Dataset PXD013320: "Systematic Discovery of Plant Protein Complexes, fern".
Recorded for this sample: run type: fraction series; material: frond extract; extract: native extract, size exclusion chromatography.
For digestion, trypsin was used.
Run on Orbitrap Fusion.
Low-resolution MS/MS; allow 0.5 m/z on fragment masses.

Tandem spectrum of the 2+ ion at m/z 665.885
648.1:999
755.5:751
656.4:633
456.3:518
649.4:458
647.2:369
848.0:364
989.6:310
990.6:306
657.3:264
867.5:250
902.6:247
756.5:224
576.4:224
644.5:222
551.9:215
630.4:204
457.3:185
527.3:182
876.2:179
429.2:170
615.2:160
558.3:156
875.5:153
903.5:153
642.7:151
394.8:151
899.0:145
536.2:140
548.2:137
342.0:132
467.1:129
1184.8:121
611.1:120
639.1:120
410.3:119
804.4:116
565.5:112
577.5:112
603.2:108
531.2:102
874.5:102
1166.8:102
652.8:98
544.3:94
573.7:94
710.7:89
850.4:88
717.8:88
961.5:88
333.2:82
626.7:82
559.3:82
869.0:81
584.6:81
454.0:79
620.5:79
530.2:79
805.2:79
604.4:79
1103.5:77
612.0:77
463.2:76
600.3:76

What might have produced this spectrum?
- LDISFVEAPLVK	very strong, 99%

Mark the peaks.
b_4 429.2
y_4 456.3
y_4 iso1 457.3
y_5 527.3
y_10^2 551.9
b_5-H2O 558.3
b_5 576.4
b_5 iso1 577.5
y_11-H2O^2 600.3
y_6 656.4
y_6 iso1 657.3
y_7 755.5
y_7 iso1 756.5
b_7 804.4
b_8 875.5
y_8 902.6
y_8 iso1 903.5
y_9 989.6
b_11 1184.8

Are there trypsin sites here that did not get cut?
It has none.

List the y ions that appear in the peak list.
y4, y5, y6, y7, y8, y9 and y10.